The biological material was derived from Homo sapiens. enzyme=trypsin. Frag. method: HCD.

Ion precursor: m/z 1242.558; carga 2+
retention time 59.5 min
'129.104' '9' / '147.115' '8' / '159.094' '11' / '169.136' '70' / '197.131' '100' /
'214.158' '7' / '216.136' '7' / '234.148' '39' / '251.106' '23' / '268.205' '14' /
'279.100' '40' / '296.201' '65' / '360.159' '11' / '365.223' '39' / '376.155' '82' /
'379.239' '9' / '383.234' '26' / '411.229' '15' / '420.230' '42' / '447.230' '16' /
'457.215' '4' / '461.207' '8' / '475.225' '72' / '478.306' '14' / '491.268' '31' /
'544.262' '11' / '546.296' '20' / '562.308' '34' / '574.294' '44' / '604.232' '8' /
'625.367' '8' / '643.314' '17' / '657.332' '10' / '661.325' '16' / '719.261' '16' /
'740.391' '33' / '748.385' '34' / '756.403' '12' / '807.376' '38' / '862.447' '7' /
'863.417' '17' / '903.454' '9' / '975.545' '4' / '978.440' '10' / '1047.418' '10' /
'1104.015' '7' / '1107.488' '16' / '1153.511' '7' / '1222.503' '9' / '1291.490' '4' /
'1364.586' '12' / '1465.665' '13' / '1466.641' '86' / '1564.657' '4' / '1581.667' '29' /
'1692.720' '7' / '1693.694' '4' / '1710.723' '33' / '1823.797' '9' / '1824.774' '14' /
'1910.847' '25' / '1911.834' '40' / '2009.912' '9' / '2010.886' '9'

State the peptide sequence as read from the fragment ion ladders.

For precursor m/z 1242.558 and charge 2+: neutral mass 2483.101 Da.

Stepping through the y ions from the C-terminus, beginning from water plus a proton (19.018):
y1 147.115: +128.097 = K
y2 234.148: +87.033 = S
y3 420.230: +186.082 = W
y4 491.268: +71.038 = A
y5 562.308: +71.040 = A
y6 748.385: +186.077 = W
y7 863.417: +115.032 = D
y8 978.440: +115.023 = D
y9 1107.488: +129.048 = perhaps E
y10 1222.503: +115.015 = D
y12 1466.641: +244.138 = a gap (could be F + P, or L/I + M, in either order)
y13 1581.667: +115.026 = D
y14 1710.723: +129.056 = E
y15 1823.797: +113.074 = L/I
y16 1910.847: +87.050 = S
y17 2009.912: +99.065 = V
Between the last y ion and the whole peptide (MH+): 474.20 = a gap (residues unknown)

b series (read from the N-terminus; start 1.007, a proton):
b2 279.100: +278.093 = a gap (could be D + Y, or F + M, or M + M(+15.99), in either order)
b3 376.155: +97.055 = P
b4 475.225: +99.070 = V
b5 574.294: +99.069 = V
b6 661.325: +87.031 = S
b8 903.454: +242.129 = a gap (could be E + L/I, or K + N, in either order)

Together the steps give {278.093}PVVSLED{244.138}D{129.048}DDWAAWSK, with each open stretch written as its mass. L = Leu or Ile.

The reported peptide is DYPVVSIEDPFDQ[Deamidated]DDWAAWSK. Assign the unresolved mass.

- DY: calculated 278.090, observed 278.093
- PF: calculated 244.121, observed 244.138
- Q[Deamidated]: calculated 129.043, observed 129.048
Its calculated mass is 2483.081 Da, and the precursor gives 2483.101.

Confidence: high, 99%
Peak identities: 147.115 = y(1), 234.148 = y(2), 420.230 = y(3), 491.268 = y(4), 562.308 = y(5), 748.385 = y(6), 863.417 = y(7), 978.440 = y(8), 1107.488 = y(9), 1222.503 = y(10), 1466.641 = y(12), 1581.667 = y(13), 1710.723 = y(14), 1823.797 = y(15), 1910.847 = y(16), 2009.912 = y(17), 279.100 = b(2), 376.155 = b(3), 475.225 = b(4), 574.294 = b(5), 661.325 = b(6), 903.454 = b(8), 129.104 = y(1)-H2O, 216.136 = y(2)-H2O, 1564.657 = y(13)-NH3, 1692.720 = y(14)-H2O, 1693.694 = y(14)-NH3, 457.215 = b(4)-H2O, 643.314 = b(6)-H2O, 756.403 = b(7)-H2O, 251.106 = a(2), 447.230 = a(4), 546.296 = a(5), 169.136 = internal PV-CO, 197.131 = internal PV, 296.201 = internal PVV, 360.159 = internal DPF, 383.234 = internal PVVS, 604.232 = internal PFDQ[Deamidated]D, 625.367 = internal PVVSIE, 719.261 = internal PFDQ[Deamidated]DD, 159.094 = imm W, 1911.834 = y(16) iso1